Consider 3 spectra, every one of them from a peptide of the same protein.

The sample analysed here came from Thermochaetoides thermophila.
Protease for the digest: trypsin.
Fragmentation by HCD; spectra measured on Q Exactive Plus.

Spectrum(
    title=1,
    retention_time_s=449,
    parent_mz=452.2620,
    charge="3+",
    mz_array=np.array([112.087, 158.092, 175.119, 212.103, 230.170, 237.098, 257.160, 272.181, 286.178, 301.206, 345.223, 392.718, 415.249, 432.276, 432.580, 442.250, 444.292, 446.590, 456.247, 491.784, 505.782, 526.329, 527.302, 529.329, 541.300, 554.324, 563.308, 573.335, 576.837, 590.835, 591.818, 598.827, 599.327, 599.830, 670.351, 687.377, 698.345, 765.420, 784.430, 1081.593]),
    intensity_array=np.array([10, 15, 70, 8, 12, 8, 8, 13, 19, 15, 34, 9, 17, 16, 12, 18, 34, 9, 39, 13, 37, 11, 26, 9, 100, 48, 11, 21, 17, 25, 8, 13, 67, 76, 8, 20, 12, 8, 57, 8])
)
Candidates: {"[+229.1629]-ANRPNEVAVR": "99%"}
Matched peaks:
- y(1)+, 175.119
- y(3)+, 345.223
- y(4)+, 444.292
- y(5)+, 573.335
- y(6)+, 687.377
- y(7)+, 784.430
- y(7)++, 392.718
- b(1)+, 301.206
- b(2)+, 415.249
- b(3)++, 286.178
- b(6)++, 456.247
- b(7)++, 505.782
- b(8)+, 1081.593
- b(8)++, 541.300
- b(9)++, 590.835
- y(1)-NH3+, 158.092
- y(2)-NH3+, 257.160
- y(6)-NH3+, 670.351
- b(3)-NH3+, 554.324
- b(5)-NH3+, 765.420
- prec-NH3+++, 446.590
- internal PN, 212.103
- immonium R-NH3, 112.087
- tag ion, 230.170

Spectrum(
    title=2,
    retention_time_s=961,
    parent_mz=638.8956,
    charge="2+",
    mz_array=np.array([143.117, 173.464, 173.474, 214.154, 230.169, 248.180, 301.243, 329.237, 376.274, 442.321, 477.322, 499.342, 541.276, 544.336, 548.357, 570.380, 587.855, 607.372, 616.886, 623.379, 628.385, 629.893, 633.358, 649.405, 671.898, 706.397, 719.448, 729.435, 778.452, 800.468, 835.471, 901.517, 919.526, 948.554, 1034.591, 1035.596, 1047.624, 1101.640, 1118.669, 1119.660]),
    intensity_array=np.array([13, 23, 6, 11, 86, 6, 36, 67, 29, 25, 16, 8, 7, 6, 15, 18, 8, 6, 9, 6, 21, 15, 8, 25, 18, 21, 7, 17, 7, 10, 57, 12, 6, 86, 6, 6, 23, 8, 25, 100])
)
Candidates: {"[+229.1629]-VLGETATK[+229.1629]": "99%"}
Matched peaks:
- y(1)+, 376.274
- y(2)+, 477.322
- y(3)+, 548.357
- y(4)+, 649.405
- y(5)+, 778.452
- y(6)+, 835.471
- y(7)+, 948.554
- b(1)+, 329.237
- b(2)+, 442.321
- b(3)+, 499.342
- b(4)+, 628.385
- b(5)+, 729.435
- b(6)+, 800.468
- b(7)+, 901.517
- a(1)+, 301.243
- prec-H2O++, 629.893
- tag ion, 230.169

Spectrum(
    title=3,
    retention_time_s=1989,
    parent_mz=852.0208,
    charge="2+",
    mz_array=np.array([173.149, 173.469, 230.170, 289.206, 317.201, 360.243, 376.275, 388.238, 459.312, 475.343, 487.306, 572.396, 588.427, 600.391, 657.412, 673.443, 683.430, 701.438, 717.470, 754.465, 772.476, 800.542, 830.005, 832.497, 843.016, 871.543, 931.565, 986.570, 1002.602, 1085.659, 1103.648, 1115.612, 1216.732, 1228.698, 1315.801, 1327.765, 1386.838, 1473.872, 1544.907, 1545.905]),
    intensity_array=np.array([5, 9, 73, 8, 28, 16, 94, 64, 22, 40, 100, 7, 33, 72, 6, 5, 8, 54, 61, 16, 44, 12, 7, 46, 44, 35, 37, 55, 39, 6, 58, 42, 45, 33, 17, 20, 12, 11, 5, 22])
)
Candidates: {"[+229.1629]-SAVLTAVDELVK[+229.1629]": "99%"}
Matched peaks:
- y(1)+, 376.275
- y(2)+, 475.343
- y(3)+, 588.427
- y(4)+, 717.470
- y(5)+, 832.497
- y(6)+, 931.565
- y(7)+, 1002.602
- y(8)+, 1103.648
- y(9)+, 1216.732
- y(10)+, 1315.801
- y(11)+, 1386.838
- b(1)+, 317.201
- b(2)+, 388.238
- b(3)+, 487.306
- b(4)+, 600.391
- b(5)+, 701.438
- b(6)+, 772.476
- b(7)+, 871.543
- b(8)+, 986.570
- b(9)+, 1115.612
- b(10)+, 1228.698
- b(11)+, 1327.765
- b(5)-H2O+, 683.430
- b(6)-H2O+, 754.465
- a(1)+, 289.206
- a(2)+, 360.243
- a(3)+, 459.312
- a(4)+, 572.396
- a(5)+, 673.443
- prec-H2O++, 843.016
- tag ion, 230.170

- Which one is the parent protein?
  Uncharacterized protein (CTHT_0000170, G0RXS0, Chaetomium thermophilum).

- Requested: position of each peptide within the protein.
  SAVLTAVDELVK (66-77), ANRPNEVAVR (770-779), VLGETATK (927-934).

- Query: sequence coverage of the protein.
  30 of its 1008 residues (3%).